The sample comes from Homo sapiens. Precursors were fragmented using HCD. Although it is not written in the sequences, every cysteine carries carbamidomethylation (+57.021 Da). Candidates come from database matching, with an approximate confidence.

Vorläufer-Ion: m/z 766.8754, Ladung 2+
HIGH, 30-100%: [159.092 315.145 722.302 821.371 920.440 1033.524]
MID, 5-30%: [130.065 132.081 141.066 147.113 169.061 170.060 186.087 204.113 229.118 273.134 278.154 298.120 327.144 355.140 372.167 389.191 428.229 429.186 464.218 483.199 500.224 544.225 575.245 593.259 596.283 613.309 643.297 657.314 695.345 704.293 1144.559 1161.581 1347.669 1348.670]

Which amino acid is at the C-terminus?
Lysine, K.

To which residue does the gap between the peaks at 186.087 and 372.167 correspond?
With a residue mass of 186.079, tryptophan (W) matches the gap of 186.080.

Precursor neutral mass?
With 1.00728 as the proton mass, (m/z − 1.00728) × 2 = 1531.736 Da.

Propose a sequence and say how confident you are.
{"ANWQLVVEEGEMK": "99%"}

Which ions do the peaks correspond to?
m/z 159.092: immonium W
m/z 920.440: y8
m/z 821.371: y7
m/z 1033.524: y9
m/z 315.145: int. WQ
m/z 722.302: y6
m/z 1144.559: y10-17
m/z 464.218: y4
m/z 372.167: b3
m/z 1161.581: y10
m/z 593.259: y5
m/z 278.154: y2
m/z 186.087: b2
m/z 355.140: b3-17
m/z 596.283: b5-17
m/z 483.199: b4-17
m/z 613.309: b5
m/z 500.224: b4
m/z 428.229: int. WQL
m/z 704.293: y6-18
m/z 169.061: b2-17
m/z 429.186: int. NWQ
m/z 1348.670: y11 13C
m/z 695.345: b6-17
m/z 147.113: y1
m/z 1347.669: y11
m/z 575.245: y5-18
m/z 229.118: int. VE